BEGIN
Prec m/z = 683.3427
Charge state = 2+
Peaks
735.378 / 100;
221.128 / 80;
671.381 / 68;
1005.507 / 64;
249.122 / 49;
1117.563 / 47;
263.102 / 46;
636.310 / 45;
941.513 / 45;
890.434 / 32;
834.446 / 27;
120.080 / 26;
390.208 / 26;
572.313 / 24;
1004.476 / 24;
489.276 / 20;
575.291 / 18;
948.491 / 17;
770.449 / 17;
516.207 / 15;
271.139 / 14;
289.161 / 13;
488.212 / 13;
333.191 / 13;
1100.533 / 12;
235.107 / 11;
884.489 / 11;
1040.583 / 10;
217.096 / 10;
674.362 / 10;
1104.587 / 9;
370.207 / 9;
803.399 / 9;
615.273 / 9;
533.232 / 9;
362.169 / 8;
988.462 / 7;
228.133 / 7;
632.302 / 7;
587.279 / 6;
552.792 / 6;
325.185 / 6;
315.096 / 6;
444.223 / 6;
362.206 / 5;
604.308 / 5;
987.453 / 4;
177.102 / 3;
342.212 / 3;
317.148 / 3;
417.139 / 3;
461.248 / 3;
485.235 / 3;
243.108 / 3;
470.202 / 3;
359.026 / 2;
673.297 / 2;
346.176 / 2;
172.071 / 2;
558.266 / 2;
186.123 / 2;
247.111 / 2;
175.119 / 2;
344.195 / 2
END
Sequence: TFLNSEVNQWK
Conf.: high
Also possible: none close
PTMs: none
Elemental formula: C62H92N16O19
Calculated mass: 1364.6725 Da
Precursor error: -1.2 ppm
Matched intensity: 32%
Cleavages seen: 8 of 10
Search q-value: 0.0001
Protein's organism: Arabidopsis thaliana
Measured neutral mass: 1364.671 Da
Order taken from the database: T1-F2, W10-K11
Matched peaks: 120.080 [imm. F], 221.128 [a2], 249.122 [b2], 333.191 [y2], 344.195 [b3-H2O], 362.206 [b3], 444.223 [y3-NH3], 461.248 [y3], 558.266 [y4-NH3], 575.291 [y4], 674.362 [y5], 803.399 [y6], 890.434 [y7], 987.453 [y8-NH3], 1004.476 [y8], 1100.533 [y9-NH3], 1117.563 [y9]

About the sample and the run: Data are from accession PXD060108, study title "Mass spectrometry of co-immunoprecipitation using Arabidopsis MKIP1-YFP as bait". The sample material stems from Arabidopsis thaliana. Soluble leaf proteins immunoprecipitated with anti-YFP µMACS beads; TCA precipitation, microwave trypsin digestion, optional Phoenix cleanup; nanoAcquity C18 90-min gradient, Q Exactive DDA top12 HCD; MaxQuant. Sample conditions: strain: Col-0; extract: anti-YFP co-immunoprecipitate. The proteins had been digested by trypsin. Run on Q Exactive. Note that fragments of known charge are reported as if singly charged.